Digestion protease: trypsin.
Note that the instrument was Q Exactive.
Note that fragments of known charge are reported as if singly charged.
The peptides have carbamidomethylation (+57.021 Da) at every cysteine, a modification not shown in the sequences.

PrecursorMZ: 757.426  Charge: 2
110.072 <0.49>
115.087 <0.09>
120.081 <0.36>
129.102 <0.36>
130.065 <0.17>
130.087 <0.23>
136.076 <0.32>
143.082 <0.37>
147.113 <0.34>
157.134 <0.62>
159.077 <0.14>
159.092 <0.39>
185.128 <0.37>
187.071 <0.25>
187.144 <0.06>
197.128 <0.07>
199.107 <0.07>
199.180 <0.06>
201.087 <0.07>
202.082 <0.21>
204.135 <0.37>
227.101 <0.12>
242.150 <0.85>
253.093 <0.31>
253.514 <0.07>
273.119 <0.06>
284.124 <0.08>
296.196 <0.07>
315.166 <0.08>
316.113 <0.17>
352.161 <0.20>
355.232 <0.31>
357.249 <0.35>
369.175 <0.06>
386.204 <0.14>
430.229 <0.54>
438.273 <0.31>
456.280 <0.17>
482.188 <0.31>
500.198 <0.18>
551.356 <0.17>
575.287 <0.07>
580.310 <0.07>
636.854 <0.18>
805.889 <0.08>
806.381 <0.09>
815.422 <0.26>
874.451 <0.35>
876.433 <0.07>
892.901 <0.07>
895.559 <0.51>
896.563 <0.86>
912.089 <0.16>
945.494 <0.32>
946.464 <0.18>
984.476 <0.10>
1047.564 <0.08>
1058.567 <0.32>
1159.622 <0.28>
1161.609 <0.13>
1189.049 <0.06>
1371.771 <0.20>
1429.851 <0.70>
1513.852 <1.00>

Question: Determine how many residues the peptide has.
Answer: It has 14 residues.

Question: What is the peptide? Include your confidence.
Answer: [+43.0058]-VVLTLAGNKGNAWK
ID confidence: 85%
Lower-ranked matches: none in contention

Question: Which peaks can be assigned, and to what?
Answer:
- 1513.85: precursor
- 242.15: b2
- 159.09: immonium W
- 143.08: b1
- 129.10: y1-18
- 874.45: y8
- 147.11: y1
- 1058.57: y10
- 945.49: y9
- 438.27: b4-18
- 355.23: b3
- 1159.62: y11
- 130.09: y1-17
- 1371.77: y13
- 636.85: y12^2
- 456.28: b4
- 551.36: b5-18
- 115.09: a1
- 575.29: y5
- 580.31: y11^2

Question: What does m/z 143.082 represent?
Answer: Peak at m/z 143.082, assigned b1: the first residue (V), charge 1+.

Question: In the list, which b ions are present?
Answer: b1, b2, b3 and b4.

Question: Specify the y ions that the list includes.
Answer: y1, y5, y8, y9, y10, y11, y12 and y13.

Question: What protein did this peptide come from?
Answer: MAM domain-containing protein (NEMVEDRAFT_v1g207188, A7S5N4), residues 185 to 198.